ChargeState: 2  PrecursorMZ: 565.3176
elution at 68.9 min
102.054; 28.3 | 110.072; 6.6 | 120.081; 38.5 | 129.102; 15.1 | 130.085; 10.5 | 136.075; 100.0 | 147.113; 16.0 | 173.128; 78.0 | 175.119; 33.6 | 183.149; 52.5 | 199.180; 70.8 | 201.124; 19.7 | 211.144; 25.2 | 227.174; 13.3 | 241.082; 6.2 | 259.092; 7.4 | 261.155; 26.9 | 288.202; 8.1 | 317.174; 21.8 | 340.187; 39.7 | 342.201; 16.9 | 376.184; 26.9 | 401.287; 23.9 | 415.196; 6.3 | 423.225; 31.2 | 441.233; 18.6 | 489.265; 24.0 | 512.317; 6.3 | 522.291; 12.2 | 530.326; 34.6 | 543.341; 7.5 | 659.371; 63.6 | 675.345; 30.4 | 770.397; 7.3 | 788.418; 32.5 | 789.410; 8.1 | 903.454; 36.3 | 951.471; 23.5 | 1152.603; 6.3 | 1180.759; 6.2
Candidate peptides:
- LLDLWLDGGK (99%)
Formula: C53H84N12O15 | Monoisotopic mass: 1128.6179 Da | Error: +2.4 ppm | Backbone bonds with an ion: 7 of 9 | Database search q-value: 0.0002 | Observed mass: 1128.621 Da | Residues the ladder does not order: none
Fragment assignments: {"147.11": "y(1)", "261.16": "y(3)", "376.18": "y(4)", "489.27": "y(5)", "675.35": "y(6)", "903.45": "y(8)", "227.17": "b(2)", "342.20": "b(3)", "129.10": "y(1)-H2O", "130.09": "y(1)-NH3", "199.18": "a(2)", "415.20": "int(DLW)"}
Looks chimeric with: SLPIETVYEEELIR, 3+, precursor 564.30. Ions: y(1) 175.12, b(2) 201.12, y(2) 288.20, y(3) 401.29, y(4) 530.33, y(5) 659.37, y(7) 951.47

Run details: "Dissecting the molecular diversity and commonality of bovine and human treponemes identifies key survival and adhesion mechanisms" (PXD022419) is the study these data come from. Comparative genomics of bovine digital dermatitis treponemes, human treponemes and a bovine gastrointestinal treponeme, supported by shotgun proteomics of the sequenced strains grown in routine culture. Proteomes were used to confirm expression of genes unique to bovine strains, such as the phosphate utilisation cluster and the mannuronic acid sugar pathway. Recorded for this sample: material: cell pellet. Digested with trypsin. Measured on Q Exactive.